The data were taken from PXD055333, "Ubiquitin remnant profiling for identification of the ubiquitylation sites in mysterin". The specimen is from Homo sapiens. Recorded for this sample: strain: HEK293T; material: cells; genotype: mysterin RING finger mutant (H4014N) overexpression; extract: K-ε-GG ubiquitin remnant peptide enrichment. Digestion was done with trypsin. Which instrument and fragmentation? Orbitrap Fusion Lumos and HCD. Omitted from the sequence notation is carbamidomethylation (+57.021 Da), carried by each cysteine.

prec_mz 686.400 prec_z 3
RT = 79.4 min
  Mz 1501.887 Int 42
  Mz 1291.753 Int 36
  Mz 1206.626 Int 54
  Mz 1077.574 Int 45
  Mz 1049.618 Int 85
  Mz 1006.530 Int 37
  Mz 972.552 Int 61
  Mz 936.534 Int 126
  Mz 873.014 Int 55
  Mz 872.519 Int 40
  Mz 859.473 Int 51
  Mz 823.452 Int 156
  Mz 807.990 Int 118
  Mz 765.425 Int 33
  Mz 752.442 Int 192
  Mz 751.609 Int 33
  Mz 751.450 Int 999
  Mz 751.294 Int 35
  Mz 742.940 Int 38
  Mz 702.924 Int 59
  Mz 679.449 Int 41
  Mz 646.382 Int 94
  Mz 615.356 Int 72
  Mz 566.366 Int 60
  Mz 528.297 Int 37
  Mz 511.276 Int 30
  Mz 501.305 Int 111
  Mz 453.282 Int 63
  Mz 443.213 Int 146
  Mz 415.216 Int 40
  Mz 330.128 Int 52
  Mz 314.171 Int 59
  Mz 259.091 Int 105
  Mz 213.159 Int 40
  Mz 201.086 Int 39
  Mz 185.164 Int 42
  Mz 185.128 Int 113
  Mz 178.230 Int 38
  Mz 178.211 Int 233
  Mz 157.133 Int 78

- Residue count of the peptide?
  18 residues long.

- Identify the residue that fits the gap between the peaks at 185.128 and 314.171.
  With a residue mass of 129.043, glutamate (E) matches the gap of 129.043.

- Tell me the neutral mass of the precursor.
  By the relation M = (m/z − 1.00728) × 3, M is 2056.178 Da.

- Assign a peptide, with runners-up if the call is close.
  * LAEEIPLK[GG]ILAHNGLVGR, high, 99%

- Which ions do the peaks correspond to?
  751.450 is y13^2+; 823.452 is y8; 443.213 is b4; 936.534 is y9; 807.990 is y14^2+; 185.128 is b2; 259.091 is int. EE; 646.382 is y11^2+; 1049.618 is y10; 157.133 is a2; 615.356 is y6; 453.282 is int. PLK[GG]; 972.552 is y17^2+; 566.366 is int. IPLK[GG]; 314.171 is b3; 702.924 is y12^2+; 873.014 is y15^2+ 13C; 330.128 is int. AEE; 1501.887 is y13; 185.164 is int. LV-28; 679.449 is int. PLK[GG]IL; 213.159 is int. LV; 415.216 is a4; 872.519 is y15^2+; 201.086 is int. AE; 742.940 is y13-17^2+; 1291.753 is y11